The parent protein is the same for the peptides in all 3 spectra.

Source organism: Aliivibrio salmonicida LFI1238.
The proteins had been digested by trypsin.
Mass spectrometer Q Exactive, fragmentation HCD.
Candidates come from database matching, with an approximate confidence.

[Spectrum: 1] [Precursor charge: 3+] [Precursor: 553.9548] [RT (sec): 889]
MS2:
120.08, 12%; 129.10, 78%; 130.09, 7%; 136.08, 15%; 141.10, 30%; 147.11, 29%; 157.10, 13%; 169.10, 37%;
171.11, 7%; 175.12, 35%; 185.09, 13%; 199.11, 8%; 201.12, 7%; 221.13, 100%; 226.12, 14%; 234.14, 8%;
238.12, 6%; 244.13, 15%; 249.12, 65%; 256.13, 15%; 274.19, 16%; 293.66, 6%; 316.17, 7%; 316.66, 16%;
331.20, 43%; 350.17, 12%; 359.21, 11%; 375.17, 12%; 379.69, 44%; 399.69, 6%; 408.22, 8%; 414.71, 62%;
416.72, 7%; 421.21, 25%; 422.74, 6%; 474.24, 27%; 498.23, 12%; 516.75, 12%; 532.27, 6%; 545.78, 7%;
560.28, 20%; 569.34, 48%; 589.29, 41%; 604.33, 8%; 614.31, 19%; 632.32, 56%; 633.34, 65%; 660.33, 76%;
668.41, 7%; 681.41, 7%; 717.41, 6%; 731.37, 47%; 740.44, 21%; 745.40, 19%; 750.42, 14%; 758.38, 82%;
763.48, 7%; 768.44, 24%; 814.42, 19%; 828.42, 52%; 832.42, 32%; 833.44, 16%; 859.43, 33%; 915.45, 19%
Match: M(ox)RLNTLSPAAGSNPSK
Reliability: near certain, 99%
Also possible: none
Peak assignments: 129.10 y1-H2O, 130.09 y1-NH3, 147.11 y1, 157.10 y3-H2O²⁺, 234.14 y2, 238.12 internal SPA-H2O, 256.13 internal SPA, 316.66 b5²⁺, 331.20 y3, 414.71 y9²⁺, 416.72 b7²⁺, 498.23 internal PAAGSN, 532.27 y5, 589.29 y6, 604.33 a5, 614.31 b5-H2O, 632.32 b5, 660.33 y7, 681.41 b6-CH4SO, 717.41 a6, 731.37 y8, 745.40 b6, 768.44 b7-CH4SO, 814.42 b7-H2O, 828.42 y9, 915.45 y10
Probably mixed in: TFTPTGQAER (2+), giving 175.12 y1, 249.12 b2, 350.17 b3, 560.28 y5, 758.38 y7, 859.43 y8

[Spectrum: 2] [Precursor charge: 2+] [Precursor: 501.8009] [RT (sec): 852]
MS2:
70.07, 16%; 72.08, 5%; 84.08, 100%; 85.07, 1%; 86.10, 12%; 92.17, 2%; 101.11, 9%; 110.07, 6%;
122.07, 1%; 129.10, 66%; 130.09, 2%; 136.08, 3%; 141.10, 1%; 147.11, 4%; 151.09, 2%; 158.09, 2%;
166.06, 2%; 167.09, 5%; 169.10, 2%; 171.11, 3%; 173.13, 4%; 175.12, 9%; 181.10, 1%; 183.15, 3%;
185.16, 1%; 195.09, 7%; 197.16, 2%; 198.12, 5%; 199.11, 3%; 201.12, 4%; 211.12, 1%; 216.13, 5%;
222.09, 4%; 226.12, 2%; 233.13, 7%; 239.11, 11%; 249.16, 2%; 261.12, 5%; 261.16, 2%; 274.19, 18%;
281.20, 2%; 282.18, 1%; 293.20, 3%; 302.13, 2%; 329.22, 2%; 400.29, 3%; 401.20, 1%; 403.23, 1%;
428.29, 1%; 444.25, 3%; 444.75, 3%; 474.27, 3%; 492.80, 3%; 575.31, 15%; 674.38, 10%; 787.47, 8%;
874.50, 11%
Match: KSLVTAEVR
Reliability: near certain, 99%
Also possible: none
Peak assignments: 72.08 imm V, 84.08 imm K-NH3, 86.10 imm L/I, 101.11 a1, 158.09 y1-NH3, 175.12 y1, 198.12 b2-H2O, 199.11 b2-NH3, 216.13 b2, 274.19 y2, 302.13 internal TAE, 329.22 b3, 400.29 a4, 401.20 internal VTAE, 403.23 y3, 428.29 b4, 474.27 y4, 492.80 precursor-H2O²⁺, 575.31 y5, 674.38 y6, 787.47 y7, 874.50 y8

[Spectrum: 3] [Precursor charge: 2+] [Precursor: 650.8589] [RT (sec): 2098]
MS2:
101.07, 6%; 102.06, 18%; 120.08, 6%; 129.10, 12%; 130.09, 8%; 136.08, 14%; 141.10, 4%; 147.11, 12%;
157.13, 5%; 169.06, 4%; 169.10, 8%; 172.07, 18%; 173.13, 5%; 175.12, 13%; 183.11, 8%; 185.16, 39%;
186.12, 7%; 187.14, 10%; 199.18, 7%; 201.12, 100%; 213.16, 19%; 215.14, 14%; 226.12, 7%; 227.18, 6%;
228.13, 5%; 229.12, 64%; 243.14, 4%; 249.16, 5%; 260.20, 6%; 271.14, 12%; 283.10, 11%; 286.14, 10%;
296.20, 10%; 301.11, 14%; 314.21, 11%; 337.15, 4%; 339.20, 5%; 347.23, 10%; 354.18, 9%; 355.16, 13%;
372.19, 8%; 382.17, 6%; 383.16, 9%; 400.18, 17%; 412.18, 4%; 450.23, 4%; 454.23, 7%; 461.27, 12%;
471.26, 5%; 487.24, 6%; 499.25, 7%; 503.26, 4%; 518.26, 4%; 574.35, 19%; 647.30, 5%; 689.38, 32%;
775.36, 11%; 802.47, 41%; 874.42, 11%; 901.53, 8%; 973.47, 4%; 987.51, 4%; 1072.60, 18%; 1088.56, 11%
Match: VEGNVIDLNSLK
Reliability: near certain, 99%
Also possible: none
Peak assignments: 102.06 imm E, 129.10 y1-H2O, 130.09 y1-NH3, 147.11 y1, 172.07 internal GN, 185.16 internal VI-CO, 201.12 a2, 213.16 internal VI, 228.13 internal LN, 229.12 b2, 260.20 y2, 271.14 internal GNV, 283.10 internal EGN-H2O, 286.14 b3, 301.11 internal EGN, 347.23 y3, 372.19 a4, 382.17 b4-H2O, 383.16 b4-NH3, 400.18 b4, 461.27 y4, 471.26 a5, 499.25 b5, 574.35 y5, 689.38 y6, 802.47 y7, 901.53 y8, 1072.60 y10

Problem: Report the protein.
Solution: Large ribosomal subunit protein uL15 (rplO, B6EPU4).

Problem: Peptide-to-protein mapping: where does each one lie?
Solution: MRLNTLSPAAGSNPSK (1-16), KSLVTAEVR (70-78), VEGNVIDLNSLK (85-96).

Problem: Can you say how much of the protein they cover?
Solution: Residue count: 37 covered of 144 total (26%).